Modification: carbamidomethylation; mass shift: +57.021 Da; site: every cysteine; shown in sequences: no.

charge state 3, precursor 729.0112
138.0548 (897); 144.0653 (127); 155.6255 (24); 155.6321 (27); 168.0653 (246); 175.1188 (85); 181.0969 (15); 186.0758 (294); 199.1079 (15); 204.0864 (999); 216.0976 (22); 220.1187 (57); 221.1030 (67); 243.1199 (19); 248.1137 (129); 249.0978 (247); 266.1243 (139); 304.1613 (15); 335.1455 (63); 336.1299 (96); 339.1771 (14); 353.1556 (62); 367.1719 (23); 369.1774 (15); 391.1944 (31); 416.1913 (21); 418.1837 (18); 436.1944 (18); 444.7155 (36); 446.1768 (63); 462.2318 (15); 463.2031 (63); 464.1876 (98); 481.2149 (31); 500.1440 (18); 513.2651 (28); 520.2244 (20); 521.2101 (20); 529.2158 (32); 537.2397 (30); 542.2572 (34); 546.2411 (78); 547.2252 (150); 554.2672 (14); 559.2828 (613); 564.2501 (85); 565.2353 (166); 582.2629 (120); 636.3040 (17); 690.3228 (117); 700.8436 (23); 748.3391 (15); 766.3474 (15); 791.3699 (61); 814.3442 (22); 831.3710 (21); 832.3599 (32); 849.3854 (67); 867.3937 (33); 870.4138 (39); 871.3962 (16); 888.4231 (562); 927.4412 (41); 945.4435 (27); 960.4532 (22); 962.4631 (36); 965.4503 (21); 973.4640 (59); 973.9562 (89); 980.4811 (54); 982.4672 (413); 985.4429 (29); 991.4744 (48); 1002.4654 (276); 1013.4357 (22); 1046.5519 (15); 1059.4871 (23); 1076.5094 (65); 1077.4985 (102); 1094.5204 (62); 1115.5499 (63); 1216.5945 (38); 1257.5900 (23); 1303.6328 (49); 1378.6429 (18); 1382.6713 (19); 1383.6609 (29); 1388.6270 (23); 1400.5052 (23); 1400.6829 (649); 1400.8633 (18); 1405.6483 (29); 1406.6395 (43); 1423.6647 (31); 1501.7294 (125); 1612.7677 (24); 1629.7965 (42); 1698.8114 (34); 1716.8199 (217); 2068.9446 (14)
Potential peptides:
1. QHSQTPSTLNPTMPASER plus O-linked sugar of composition HexNAc1 (+203.079 Da), site not determined (confidence 0.90)
Explained peaks: y1 (175.1188), y2 (304.1613), y3 (391.1944), y4 (462.2318), y5 (559.2828), y6 (690.3228), y7 (791.3699), y8 (888.4231), y8^2+ (444.7155), y9 (1002.4654), y10 (1115.5499), y11 (1216.5945), y12 (1303.6328), y13 (1400.6829), y13^2+ (700.8436), y14 (1501.7294), y15 (1629.7965), y16 (1716.8199), y17^2+ (927.4412), b2 (266.1243), b3 (353.1556), b4 (481.2149), b5 (582.2629), b7 (766.3474), b8 (867.3937), b9 (980.4811), b10 (1094.5204), b13 (1423.6647), y5-NH3 (542.2572), y8-H2O (870.4138), y8-NH3 (871.3962), y9-NH3 (985.4429), y13-H2O (1382.6713), y13-NH3 (1383.6609), y15-NH3 (1612.7677), y16-H2O (1698.8114), b2-H2O (248.1137), b2-NH3 (249.0978), b3-H2O (335.1455), b3-NH3 (336.1299), b4-H2O (463.2031), b4-NH3 (464.1876), b5-H2O (564.2501), b5-NH3 (565.2353), b7-H2O (748.3391), b8-H2O (849.3854), b9-H2O (962.4631), b10-H2O (1076.5094), b10-NH3 (1077.4985), b13-H2O (1405.6483), b13-NH3 (1406.6395), a5 (554.2672), oxonium HexNAc fragment (138.0548), oxonium HexNAc fragment (144.0653), oxonium HexNAc-2H2O (168.0653), oxonium HexNAc-H2O (186.0758), oxonium HexNAc (204.0864), Y0^2+ (991.4744), int. TP-H2O (181.0969), int. TP (199.1079), int. SQ (216.0976), int. PSTLN (513.2651)

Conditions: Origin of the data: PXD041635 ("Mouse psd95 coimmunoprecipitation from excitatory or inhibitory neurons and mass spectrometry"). Species sampled: Mus musculus. Experimental condition: genotype: PSD95-GFP knock-in, Cre in vGAT inhibitory neurons; neuron type: inhibitory; extract: GFP nanobody pull-down of PSD95 complexes. Peptides were generated by digestion with trypsin. Instrument: LTQ; fragmentation: HCD.